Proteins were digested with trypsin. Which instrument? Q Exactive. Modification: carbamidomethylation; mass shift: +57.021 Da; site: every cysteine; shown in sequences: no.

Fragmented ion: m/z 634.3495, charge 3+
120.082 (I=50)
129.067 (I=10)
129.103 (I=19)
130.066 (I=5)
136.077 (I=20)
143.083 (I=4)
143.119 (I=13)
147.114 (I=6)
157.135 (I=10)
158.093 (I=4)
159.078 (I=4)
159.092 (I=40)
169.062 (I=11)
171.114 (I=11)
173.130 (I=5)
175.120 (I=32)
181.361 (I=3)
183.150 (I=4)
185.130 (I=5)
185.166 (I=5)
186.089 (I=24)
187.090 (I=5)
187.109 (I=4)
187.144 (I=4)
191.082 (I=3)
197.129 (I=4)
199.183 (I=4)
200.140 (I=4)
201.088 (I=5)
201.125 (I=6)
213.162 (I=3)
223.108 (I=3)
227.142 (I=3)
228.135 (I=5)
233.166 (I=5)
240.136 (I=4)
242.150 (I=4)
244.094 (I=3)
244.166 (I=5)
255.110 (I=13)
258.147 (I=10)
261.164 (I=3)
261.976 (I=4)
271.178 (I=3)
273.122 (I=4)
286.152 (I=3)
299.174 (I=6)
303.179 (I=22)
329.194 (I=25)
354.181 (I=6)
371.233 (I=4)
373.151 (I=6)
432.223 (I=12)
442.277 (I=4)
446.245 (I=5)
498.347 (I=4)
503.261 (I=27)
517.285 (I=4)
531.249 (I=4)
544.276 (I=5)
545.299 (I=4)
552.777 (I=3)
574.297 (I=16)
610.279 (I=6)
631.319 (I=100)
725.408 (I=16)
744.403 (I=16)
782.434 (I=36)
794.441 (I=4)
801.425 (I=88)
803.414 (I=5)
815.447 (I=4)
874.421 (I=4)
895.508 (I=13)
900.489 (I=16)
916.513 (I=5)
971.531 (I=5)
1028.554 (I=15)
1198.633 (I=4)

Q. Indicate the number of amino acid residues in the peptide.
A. Its length is 21 residues.

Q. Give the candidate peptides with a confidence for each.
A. GQSVAIFGLGAVGLGAAEGAR
Posterior probability: 99%

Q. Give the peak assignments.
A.
mz,ion
120.082,F immonium
129.067,int(GA)
143.083,int(AA)
143.119,int(VA-CO)
157.135,int(AI-CO)
158.093,a2
169.062,b2-NH3
171.114,int(VA)
175.120,y1
185.130,int(AI)
186.089,b2
187.090,b2 13C
187.109,int(SV)
201.088,int(AE)
228.135,int(GLG)
240.136,int(SVA-H2O)
242.150,int(LGA)
255.110,b3-H2O
258.147,int(SVA)
273.122,b3
286.152,y3-NH3
299.174,int(GLGA)
303.179,y3
354.181,b4-H2O
371.233,int(SVAI)
432.223,y4
503.261,y5
574.297,y6
631.319,y7
744.403,y8
801.425,y9
900.489,y10
971.531,y11
1028.554,y12

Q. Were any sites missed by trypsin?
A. The peptide contains none.